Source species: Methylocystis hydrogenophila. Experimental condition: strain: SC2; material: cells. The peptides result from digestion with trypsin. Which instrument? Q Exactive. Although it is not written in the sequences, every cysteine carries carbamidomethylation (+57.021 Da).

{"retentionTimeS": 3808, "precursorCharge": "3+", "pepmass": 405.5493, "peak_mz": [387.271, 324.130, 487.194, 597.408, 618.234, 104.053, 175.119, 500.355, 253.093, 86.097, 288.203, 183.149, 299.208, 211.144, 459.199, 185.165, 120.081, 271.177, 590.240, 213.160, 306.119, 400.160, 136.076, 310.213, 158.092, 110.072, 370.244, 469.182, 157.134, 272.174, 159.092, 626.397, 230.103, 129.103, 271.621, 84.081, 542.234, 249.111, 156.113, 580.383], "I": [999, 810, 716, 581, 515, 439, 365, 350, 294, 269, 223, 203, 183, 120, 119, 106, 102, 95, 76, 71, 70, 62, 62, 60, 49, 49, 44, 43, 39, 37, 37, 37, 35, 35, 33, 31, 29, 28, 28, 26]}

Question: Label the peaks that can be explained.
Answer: 175.119 is y1 | 288.203 is y2 | 387.271 is y3 | 500.355 is y4 | 597.408 is y5 | 299.208 is y5++ | 253.093 is b2 | 324.130 is b3 | 487.194 is b4 | 618.234 is b5 | 158.092 is y1-NH3 | 271.177 is y2-NH3 | 370.244 is y3-NH3 | 580.383 is y5-NH3 | 306.119 is b3-H2O | 469.182 is b4-H2O | 459.199 is a4 | 590.240 is a5 | 183.149 is int. PI-CO | 185.165 is int. IV-CO | 211.144 is int. PI | 213.160 is int. IV | 310.213 is int. PIV | 86.097 is Imm-L/I | 104.053 is Imm-M | 110.072 is Imm-H | 136.076 is Imm-Y

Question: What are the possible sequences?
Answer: DHAYMPIVIR
Assignment confidence: high
Other candidates: none in contention

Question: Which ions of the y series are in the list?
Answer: y1, y2, y3, y4 and y5.

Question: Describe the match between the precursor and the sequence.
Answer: -1.4 ppm, based on a calculated m/z of 405.5499.

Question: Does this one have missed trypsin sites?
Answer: Count: 0.